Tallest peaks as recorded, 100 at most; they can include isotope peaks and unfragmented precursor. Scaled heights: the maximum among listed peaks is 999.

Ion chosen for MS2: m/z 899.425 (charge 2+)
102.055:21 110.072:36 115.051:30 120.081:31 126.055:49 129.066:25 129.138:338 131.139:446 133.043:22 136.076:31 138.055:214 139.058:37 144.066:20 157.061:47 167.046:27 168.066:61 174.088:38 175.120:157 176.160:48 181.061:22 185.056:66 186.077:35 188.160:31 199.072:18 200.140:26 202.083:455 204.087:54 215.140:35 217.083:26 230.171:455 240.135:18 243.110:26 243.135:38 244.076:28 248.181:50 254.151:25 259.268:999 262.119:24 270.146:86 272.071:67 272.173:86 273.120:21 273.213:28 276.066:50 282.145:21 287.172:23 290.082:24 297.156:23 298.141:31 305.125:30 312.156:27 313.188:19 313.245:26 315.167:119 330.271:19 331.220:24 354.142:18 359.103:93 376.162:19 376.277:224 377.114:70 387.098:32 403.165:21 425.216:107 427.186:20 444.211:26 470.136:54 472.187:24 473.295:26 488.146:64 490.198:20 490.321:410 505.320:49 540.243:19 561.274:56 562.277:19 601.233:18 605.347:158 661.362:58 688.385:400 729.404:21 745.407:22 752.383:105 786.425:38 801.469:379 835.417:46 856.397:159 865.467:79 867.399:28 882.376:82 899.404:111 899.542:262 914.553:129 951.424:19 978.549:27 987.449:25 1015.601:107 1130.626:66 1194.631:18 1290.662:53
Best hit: SNIEC(+57.02)DTLIM(+15.99)DNK(+229.16), fairly confident
Modified residues: carbamidomethylation on C5, oxidation on M10 and a TMT 6/10/11-plex tag on K13
Cleavages seen: 10 of 12
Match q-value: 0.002
Protein match: Iron-sulfur cluster assembly protein SufB (sufB, O32162)
Location: 371-383
Precursor neutral mass: 1796.835 Da
Stretches of unproven order: S1-N2, D6-T7
Peak assignments:
  102.055 immonium E
  129.138 tag reporter
  131.139 tag reporter
  133.043 immonium C(cam)
  174.088 a2
  185.056 b2-NH3
  202.083 b2
  230.171 tag ion
  287.172 a3
  297.156 b3-H2O
  298.141 b3-NH3
  315.167 b3
  359.103 int. C(+57.02)DT-H2O
  376.277 y1
  377.114 int. C(+57.02)DT
  403.165 int. IEC(+57.02)
  427.186 b4-NH3
  444.211 b4
  473.295 y2-NH3
  490.198 int. C(+57.02)DTL
  490.321 y2
  605.347 y3
  688.385 y4-CH4SO
  752.383 y4
  801.469 y5-CH4SO
  865.467 y5
  914.553 y6-CH4SO
  978.549 y6
  1015.601 y7-CH4SO
  1130.626 y8-CH4SO
  1194.631 y8
  1290.662 y9-CH4SO

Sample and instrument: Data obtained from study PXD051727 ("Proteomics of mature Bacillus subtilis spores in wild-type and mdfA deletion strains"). Material from Bacillus subtilis PY79 was analysed. Sample conditions: strain: PY79; material: mature spores; extract: high pH reversed-phase peptide fraction; fraction: 1. Digestion enzyme: trypsin. These spectra were measured on Orbitrap Fusion.